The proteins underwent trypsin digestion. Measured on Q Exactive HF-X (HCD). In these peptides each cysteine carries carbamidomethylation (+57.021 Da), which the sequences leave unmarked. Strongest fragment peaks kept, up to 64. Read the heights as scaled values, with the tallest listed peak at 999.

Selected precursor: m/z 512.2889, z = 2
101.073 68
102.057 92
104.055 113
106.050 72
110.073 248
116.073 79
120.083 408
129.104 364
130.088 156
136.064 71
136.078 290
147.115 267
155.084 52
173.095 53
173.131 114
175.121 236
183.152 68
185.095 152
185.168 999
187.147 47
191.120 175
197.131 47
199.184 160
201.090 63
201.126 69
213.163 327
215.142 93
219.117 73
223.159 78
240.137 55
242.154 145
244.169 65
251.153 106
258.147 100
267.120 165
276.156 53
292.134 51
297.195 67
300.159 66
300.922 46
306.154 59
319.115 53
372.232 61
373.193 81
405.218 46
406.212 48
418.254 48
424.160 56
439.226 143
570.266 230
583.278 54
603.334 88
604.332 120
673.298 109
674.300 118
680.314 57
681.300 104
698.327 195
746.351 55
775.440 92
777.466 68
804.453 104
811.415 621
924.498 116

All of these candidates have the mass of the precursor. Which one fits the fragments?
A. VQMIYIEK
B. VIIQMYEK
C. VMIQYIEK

Option B, VIIQMYEK. b and y ions that find a matching peak: 3 for A, 9 for B and 3 for C.

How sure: firm, 99%
Assigned peaks:
101.073 Imm-Q
102.057 Imm-E
104.055 Imm-M
129.104 y1-H2O
130.088 y1-NH3
136.078 Imm-Y
147.115 y1
185.168 a2
213.163 b2
242.154 internal-IQ
258.147 y2-H2O
276.156 y2
373.193 internal-IQM
406.212 y6(2+)
424.160 internal-MYE
439.226 y3
570.266 y4
680.314 y5-H2O
681.300 y5-NH3
698.327 y5
811.415 y6
924.498 y7